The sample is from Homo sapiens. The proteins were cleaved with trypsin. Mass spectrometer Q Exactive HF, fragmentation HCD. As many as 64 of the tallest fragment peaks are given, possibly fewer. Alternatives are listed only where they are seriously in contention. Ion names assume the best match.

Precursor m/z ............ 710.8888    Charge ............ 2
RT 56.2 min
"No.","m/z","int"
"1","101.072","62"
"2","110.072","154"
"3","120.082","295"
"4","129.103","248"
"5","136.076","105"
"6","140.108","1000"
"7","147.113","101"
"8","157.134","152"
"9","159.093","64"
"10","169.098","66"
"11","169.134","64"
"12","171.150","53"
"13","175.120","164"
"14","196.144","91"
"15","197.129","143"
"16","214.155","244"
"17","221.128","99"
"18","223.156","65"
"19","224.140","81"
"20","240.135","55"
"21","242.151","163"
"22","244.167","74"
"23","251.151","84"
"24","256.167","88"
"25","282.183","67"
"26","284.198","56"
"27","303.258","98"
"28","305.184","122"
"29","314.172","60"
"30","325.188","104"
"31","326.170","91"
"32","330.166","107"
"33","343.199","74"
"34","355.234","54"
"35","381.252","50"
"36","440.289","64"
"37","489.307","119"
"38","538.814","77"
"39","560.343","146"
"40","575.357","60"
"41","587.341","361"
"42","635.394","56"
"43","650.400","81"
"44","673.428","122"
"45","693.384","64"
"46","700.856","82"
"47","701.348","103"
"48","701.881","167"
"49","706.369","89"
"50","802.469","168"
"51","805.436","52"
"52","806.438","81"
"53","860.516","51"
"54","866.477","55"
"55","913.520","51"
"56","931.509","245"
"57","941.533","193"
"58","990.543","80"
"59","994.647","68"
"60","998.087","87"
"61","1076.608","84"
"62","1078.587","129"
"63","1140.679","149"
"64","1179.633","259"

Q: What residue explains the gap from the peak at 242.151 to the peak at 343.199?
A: The two peaks differ by 101.048; this matches threonine (T), residue mass 101.048.

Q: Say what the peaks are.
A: imm. F at 120.082; y10 at 1179.633; y1-H2O at 129.103; y8 at 931.509; a2 at 214.155; y7 at 802.469; prec-H2O 2+ at 701.881; b2 at 242.151; y5 at 560.343; y9 at 1078.587; y3 at 305.184; y6 at 673.428; y4 at 489.307; b3-H2O at 325.188; y1 at 147.113; b3-NH3 at 326.170; b2-H2O at 224.140; b3 at 343.199; a1 at 101.072; internal-EIA at 314.172

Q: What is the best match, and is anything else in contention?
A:
1. QLTFEEIAK[Propionyl]SAK, 90%

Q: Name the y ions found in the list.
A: y1, y3, y4, y5, y6, y7, y8, y9 and y10.